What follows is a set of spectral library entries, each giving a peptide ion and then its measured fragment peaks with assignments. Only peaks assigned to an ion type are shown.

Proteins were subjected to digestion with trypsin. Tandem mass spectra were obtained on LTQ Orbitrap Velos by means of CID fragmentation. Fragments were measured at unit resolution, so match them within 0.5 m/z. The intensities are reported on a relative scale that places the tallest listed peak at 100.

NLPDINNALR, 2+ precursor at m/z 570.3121
200.1 : 6 = a2
228.1 : 6 = b2
456.8 : 100 = y8^2+
513.3 : 3 = y9^2+
553.4 : 3 = b5
587.3 : 3 = y5
700.4 : 2 = y6
815.4 : 1 = y7
912.5 : 45 = y8
913.5 : 13 = y8 13C
Assignment confidence: 99%

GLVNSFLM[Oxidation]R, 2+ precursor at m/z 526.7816
171.0 : 7 = b2
175.1 : 4 = y1
270.1 : 16 = b3
322.1 : 13 = y2
384.2 : 8 = b4
435.2 : 33 = y3
441.7 : 78 = y7^2+
454.2 : 5 = b5-NH3
471.3 : 9 = b5
498.2 : 5 = y8^2+
517.8 : 70 = parent-H2O^2+
564.3 : 7 = y4-H2O
582.3 : 31 = y4
583.3 : 6 = y4 13C
600.3 : 5 = b6-H2O
601.4 : 7 = b6-NH3
618.3 : 8 = b6
669.3 : 50 = y5
670.3 : 5 = y5 13C
714.4 : 4 = b7-NH3
731.4 : 5 = b7
765.4 : 10 = y6-H2O
766.3 : 14 = y6-NH3
783.4 : 100 = y6
784.4 : 11 = y6 13C
861.4 : 4 = b8-NH3
865.4 : 10 = y7-NH3
878.4 : 6 = b8
882.4 : 20 = y7
Assignment confidence: 99%